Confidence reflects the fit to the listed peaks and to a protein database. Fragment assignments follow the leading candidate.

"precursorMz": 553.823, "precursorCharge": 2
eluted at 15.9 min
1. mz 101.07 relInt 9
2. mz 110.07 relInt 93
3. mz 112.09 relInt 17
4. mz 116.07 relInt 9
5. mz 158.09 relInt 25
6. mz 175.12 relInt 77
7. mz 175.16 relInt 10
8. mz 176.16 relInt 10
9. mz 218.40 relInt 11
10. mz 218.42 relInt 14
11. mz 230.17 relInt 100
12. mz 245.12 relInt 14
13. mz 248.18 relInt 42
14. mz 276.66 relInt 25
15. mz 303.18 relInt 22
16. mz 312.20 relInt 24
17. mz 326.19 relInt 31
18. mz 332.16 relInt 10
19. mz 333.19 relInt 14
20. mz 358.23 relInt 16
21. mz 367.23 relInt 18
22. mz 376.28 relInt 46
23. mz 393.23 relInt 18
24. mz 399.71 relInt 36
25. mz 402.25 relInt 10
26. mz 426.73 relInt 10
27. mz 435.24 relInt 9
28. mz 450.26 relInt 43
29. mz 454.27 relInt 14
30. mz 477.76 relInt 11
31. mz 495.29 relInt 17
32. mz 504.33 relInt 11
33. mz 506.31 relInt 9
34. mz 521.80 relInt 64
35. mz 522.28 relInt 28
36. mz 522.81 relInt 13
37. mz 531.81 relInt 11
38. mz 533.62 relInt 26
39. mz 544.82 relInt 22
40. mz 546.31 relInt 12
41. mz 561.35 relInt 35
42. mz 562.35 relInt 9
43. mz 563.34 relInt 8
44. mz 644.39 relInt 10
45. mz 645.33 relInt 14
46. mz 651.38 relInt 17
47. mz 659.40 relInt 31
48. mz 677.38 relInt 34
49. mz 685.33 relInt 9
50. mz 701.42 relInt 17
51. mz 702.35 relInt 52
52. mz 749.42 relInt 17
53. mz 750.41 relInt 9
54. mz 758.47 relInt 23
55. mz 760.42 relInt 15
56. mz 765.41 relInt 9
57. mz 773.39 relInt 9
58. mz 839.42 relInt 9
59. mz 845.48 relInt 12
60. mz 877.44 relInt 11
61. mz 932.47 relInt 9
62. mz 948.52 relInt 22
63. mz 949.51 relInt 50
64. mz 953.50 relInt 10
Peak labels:
mz,ion
175.12,y_1+
749.42,y_7+
358.23,b_1+
546.31,b_3+
659.40,b_4+
758.47,b_5+
845.48,b_6+
158.09,y_1-NH3+
245.12,y_2-NH3+
332.16,y_3-NH3+
544.82,p-H2O++
101.07,Q immonium
112.09,R-NH3 immonium
230.17,tag ion
Peptide matches:
#1 (tmt)-QTSLVSSR	very strong, 99%
Taxon: Rattus norvegicus
Stretches of unproven order: T2-S3

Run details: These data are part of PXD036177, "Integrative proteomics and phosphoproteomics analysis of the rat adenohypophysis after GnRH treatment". Organism of origin: Rattus norvegicus. The sample: material: adenohypophysis; multiplexed conditions: negative control and GnRH (gonadorelin) treated. The sample was digested using trypsin. Note that the data were acquired on Q Exactive HF with HCD fragmentation.